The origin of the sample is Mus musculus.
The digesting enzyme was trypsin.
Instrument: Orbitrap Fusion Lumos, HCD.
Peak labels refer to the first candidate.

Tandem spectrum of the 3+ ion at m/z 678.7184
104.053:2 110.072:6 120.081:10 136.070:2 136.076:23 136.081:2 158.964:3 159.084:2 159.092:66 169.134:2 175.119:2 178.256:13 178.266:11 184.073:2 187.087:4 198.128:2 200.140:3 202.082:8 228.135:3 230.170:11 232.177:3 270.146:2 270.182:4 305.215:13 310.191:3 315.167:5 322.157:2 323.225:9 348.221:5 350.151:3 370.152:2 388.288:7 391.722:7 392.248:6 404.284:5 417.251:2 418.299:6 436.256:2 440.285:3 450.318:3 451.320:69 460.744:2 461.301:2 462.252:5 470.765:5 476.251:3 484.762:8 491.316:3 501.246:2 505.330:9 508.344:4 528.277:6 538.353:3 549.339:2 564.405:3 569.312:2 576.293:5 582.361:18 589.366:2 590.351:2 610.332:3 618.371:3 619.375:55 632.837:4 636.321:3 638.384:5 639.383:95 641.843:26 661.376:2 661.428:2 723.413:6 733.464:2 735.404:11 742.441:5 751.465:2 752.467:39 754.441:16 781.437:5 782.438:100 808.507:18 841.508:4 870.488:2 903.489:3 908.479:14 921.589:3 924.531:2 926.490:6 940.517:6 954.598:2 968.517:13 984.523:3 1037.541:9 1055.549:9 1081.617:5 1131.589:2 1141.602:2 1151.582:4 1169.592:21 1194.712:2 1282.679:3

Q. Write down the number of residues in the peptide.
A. It has 12 residues.

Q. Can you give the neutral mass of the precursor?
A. 2033.133 Da, from (m/z − 1.00728) × 3.

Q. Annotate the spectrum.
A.
b4+: 782.44
y3+: 639.38
y1+: 451.32
imm W: 159.09
b3+: 619.38
y4+: 752.47
imm Y: 136.08
b7+: 1169.59
y2+: 582.36
a4+: 754.44
cleaved tag: 305.22
b5+: 968.52
b6-H2O+: 1037.54
b6+: 1055.55
b2+: 505.33
internal SN: 202.08
a5+: 940.52
b1+: 392.25
internal SNL: 315.17
b7-H2O+: 1151.58
internal LN: 228.14
internal LN-CO: 200.14
b8+: 1282.68
internal YW: 350.15
a7+: 1141.60
internal SN-H2O: 184.07
imm M: 104.05
internal YW-CO: 322.16
internal WSNL: 501.25

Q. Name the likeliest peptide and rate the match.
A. (+304.21)-SLNYWSNLLGMK(+304.21)
ID confidence: near certain, 99%
Other contenders: n/a

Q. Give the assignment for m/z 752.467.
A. m/z 752.467 is assigned as y4+, that is, the last 4 residues (LGMK), charge 1+.